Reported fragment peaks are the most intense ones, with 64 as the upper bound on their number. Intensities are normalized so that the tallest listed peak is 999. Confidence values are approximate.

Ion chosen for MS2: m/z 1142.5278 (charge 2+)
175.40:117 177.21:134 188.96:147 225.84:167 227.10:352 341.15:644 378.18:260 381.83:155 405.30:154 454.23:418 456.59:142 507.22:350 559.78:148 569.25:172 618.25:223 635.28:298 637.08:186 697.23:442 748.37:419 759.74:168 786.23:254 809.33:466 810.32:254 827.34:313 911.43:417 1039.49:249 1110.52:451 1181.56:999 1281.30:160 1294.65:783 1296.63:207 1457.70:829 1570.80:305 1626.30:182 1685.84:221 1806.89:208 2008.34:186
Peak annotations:
internal PE: 227.10
internal PEN: 341.15
y3: 378.18
internal PENL: 454.23
y4: 507.22
y5-NH3: 618.25
y5: 635.28
b6-NH3: 697.23
y6: 748.37
b7-H2O: 809.33
b7-NH3: 810.32
b7: 827.34
y7: 911.43
y8: 1039.49
y9: 1110.52
y10: 1181.56
y11: 1294.65
y12: 1457.70
y13: 1570.80
Peptide candidates:
1. EEDPENLYLAAQYLQEC(cam)AK [confident]
Mods: carbamidomethylation on C17
Formula: C99H150N24O36S
Precursor mass error: +2.0 ppm
Intensity explained: 73%
Source protein: Interferon-induced protein with tetratricopeptide repeats 1-like (LOC115590993, A0A671URK2)
Protein positions: 207-225
Measured neutral mass: 2283.041 Da
Residues whose order the peaks leave open: E1-N6, C17-K19

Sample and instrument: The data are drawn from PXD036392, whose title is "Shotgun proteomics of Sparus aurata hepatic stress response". Species of origin: Sparus aurata. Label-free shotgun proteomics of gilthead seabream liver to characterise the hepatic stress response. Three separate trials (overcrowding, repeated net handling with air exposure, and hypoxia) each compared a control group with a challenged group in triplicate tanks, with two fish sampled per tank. Protein cleavage by trypsin. Acquisition instrument: Q Exactive.